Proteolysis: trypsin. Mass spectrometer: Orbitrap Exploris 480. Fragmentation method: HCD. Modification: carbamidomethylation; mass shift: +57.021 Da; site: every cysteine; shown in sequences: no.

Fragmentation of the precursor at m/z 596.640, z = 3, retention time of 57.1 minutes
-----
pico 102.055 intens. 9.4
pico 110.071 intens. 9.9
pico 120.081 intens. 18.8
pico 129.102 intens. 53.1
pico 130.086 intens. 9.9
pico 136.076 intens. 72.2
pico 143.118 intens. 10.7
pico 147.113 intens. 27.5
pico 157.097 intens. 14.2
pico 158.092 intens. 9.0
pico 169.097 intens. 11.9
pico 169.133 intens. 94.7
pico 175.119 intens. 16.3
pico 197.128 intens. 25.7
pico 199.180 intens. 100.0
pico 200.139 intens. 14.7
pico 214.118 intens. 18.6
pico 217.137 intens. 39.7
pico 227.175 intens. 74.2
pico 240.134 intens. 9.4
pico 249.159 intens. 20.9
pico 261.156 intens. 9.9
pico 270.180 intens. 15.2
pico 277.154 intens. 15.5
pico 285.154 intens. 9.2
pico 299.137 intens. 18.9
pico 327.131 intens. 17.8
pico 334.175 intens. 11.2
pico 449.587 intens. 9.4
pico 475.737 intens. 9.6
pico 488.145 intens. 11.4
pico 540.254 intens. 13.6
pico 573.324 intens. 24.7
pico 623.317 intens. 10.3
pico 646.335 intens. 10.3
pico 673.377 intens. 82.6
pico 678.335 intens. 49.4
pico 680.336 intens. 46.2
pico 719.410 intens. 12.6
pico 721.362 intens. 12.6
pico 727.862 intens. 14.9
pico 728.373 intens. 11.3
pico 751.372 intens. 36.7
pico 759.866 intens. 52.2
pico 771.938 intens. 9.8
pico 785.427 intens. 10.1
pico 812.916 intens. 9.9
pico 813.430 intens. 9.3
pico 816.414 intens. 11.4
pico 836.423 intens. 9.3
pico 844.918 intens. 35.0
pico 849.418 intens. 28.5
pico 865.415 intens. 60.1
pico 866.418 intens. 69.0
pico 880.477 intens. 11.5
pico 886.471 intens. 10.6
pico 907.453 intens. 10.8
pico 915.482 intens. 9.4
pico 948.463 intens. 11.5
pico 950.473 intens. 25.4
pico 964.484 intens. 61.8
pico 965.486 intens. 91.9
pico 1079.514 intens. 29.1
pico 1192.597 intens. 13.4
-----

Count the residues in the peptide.
Number of residues: 16.

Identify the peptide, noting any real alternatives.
{"VGIYYLETGASM[Oxidation]RPSK": "99%"}

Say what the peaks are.
mz,ion
102.055,immonium E
129.102,a2
130.086,y1-NH3
136.076,immonium Y
147.113,y1
157.097,b2
270.180,b3
334.175,int. GIY
475.737,y9²⁺
540.254,y10²⁺
646.335,y12-CH4SO²⁺
678.335,y12²⁺
721.362,y6
727.862,y13-CH4SO²⁺
759.866,y13²⁺
785.427,y8-CH4SO
812.916,y15-CH4SO²⁺
816.414,y14²⁺
844.918,y15²⁺
849.418,y8
886.471,y9-CH4SO
950.473,y9
1079.514,y10
1192.597,y11
Apparently also in the isolation window: LIVNAGGEYVR, charge 2, m/z 595.83; its peaks: y1 175.119, b2 227.175, y5 623.317, y6 680.336, y7 751.372, y8 865.415, y9 964.484